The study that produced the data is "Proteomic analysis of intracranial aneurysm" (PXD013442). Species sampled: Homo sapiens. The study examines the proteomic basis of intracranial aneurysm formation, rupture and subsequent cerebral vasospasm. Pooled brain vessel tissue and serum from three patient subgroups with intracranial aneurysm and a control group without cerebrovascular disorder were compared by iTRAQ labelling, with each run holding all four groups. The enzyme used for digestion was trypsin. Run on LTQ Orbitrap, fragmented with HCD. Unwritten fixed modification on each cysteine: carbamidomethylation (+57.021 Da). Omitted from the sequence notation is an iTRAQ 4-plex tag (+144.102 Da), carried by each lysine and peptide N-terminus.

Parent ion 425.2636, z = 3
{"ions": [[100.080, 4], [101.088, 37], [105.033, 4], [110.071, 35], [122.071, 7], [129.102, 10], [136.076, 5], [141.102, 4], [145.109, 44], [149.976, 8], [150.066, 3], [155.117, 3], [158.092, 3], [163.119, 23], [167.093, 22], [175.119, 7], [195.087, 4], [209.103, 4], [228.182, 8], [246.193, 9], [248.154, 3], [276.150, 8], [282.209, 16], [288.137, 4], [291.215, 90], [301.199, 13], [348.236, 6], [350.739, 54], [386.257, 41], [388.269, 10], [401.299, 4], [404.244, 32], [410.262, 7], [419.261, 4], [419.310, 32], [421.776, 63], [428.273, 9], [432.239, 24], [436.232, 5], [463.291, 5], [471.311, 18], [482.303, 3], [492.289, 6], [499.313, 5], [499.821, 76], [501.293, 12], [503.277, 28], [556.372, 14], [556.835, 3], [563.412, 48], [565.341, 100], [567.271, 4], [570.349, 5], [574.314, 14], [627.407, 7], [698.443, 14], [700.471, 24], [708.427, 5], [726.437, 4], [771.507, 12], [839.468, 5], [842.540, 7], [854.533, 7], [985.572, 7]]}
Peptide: MGVAAHKK
Confidence in the match: 99%
Calculated mass: 1272.7702 Da | Precursor mass error: -0.9 ppm | Explained intensity: 60% | Organism: Homo sapiens | Neutral mass: 1272.769 Da | Order taken from the database: none
Explained peaks: 291.215 y1 | 563.412 y2 | 282.209 y2++ | 700.471 y3 | 350.739 y3++ | 771.507 y4 | 386.257 y4++ | 842.540 y5 | 421.776 y5++ | 471.311 y6++ | 499.821 y7++ | 276.150 b1 | 432.239 b3 | 503.277 b4 | 574.314 b5 | 492.289 b7++ | 248.154 a1 | 404.244 a3 | 419.261 p-H2O+++ | 209.103 AH internal | 410.262 HK internal | 110.071 imm H | 145.109 cleaved tag